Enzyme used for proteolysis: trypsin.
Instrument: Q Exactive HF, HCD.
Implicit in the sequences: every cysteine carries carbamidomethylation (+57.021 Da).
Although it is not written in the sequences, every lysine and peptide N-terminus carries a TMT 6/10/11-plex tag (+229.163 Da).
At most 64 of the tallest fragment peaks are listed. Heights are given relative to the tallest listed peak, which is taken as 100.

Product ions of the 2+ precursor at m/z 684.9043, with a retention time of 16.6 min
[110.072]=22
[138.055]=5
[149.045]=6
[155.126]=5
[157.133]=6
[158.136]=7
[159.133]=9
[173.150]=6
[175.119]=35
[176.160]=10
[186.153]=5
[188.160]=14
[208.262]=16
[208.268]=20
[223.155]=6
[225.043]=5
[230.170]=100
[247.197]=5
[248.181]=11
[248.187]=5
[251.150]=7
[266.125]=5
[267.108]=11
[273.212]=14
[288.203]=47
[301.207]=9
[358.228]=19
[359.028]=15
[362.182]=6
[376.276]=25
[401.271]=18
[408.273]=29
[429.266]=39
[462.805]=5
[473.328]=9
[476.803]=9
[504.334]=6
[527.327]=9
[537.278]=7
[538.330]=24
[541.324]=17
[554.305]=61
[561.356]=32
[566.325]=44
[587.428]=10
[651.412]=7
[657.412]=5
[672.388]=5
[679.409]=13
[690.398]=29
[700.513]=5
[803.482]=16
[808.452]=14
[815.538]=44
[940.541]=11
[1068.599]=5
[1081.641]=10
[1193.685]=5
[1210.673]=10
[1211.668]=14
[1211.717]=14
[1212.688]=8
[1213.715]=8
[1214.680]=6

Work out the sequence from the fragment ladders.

The precursor is at m/z 684.9043, its charge is 2+, and its neutral mass is 1367.794 Da.

Reading from the C-terminal end, the y series starts at water plus a proton (19.018):
y1 376.276: +357.258 = K(+229.16)
y 504.334: +128.058 = possibly Q, or A + G (order not shown)
y 561.356: +57.022 = G
y 690.398: +129.042 = maybe E
y 803.482: +113.084 = L/I
y 940.541: +137.059 = H
y 1068.599: +128.058 = possibly Q, or A + G (order not shown)
Between the last y ion and the whole peptide (MH+): 300.20 = A with the terminal +229.16

b ladder, read from the N-terminal end, beginning with a proton (1.007):
b1 301.207: +300.200 = A with the terminal +229.16
b2 358.228: +57.021 = G
b3 429.266: +71.038 = A
b4 566.325: +137.059 = H
b5 679.409: +113.084 = L/I
b6 808.452: +129.043 = maybe E

That gives AGAHL{129.043}G{128.058}K; these steps do not settle the rest. Mass does not tell L from I, so L stands for either.

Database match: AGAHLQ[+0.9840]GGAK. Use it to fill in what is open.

Q[+0.9840] accounts for the 129.043 gap (calc. 129.043).
GA accounts for the 128.058 gap (calc. 128.059).
Total: 1367.793 Da calculated, 1367.794 Da from the precursor.

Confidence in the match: 99%
Explained peaks: 376.28 is y1; 504.33 is y3; 561.36 is y4; 690.40 is y5; 803.48 is y6; 940.54 is y7; 1068.60 is y9; 301.21 is b1; 358.23 is b2; 429.27 is b3; 566.33 is b4; 679.41 is b5; 808.45 is b6; 273.21 is a1; 401.27 is a3; 538.33 is a4; 651.41 is a5; 266.13 is int. GAH; 110.07 is imm H; 230.17 is cleaved tag